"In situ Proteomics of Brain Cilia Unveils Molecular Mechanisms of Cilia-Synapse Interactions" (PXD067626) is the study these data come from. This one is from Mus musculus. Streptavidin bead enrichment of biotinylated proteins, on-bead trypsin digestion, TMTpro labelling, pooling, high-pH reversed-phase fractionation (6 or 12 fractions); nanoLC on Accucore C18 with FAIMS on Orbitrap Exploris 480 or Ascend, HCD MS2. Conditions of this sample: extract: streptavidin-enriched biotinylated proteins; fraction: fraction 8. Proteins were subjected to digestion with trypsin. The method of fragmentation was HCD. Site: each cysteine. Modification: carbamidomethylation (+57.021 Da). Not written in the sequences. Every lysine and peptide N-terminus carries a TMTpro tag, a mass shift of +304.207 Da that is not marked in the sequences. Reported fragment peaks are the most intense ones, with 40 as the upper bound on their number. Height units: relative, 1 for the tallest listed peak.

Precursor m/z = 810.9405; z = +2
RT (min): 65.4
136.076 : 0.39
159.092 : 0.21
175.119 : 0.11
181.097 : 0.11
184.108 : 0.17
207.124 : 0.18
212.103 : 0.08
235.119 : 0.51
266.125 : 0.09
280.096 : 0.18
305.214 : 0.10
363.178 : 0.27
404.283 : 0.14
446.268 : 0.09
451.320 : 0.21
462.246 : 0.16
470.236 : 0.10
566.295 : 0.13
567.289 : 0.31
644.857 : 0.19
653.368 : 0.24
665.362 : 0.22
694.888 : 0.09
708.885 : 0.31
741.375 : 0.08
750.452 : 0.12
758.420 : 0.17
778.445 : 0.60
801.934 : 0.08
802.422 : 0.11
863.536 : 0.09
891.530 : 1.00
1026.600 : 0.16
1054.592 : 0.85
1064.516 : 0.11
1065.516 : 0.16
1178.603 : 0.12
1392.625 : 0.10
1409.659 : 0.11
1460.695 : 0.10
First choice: VTCLLYPHQVS (99%)
Modified residues: only the fixed ones | Molecular formula: C67[13C]7H118N16[15N]2O20S | Precursor mass error: -0.1 ppm | Share of listed intensity explained: 72% | Cleavages seen: 9 of 10 | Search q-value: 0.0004 | Precursor neutral mass: 1619.866 Da | Residues the ladder does not order: T2-C3
Peak assignments:
| m/z | ion |
|---|---|
| 136.076 | imm. Y |
| 207.124 | int(PH-CO) |
| 235.119 | int(PH) |
| 266.125 | int(HQ) |
| 305.214 | tag ion |
| 363.178 | int(PHQ) |
| 404.283 | b1 |
| 462.246 | int(PHQV) |
| 470.236 | y4 |
| 567.289 | y5 |
| 644.857 | b8++ |
| 665.362 | b3 |
| 708.885 | b9++ |
| 750.452 | a4 |
| 758.420 | b10++ |
| 778.445 | b4 |
| 801.934 | prec-H2O++ |
| 802.422 | prec-NH3++ |
| 863.536 | a5 |
| 891.530 | b5 |
| 1026.600 | a6 |
| 1054.592 | b6 |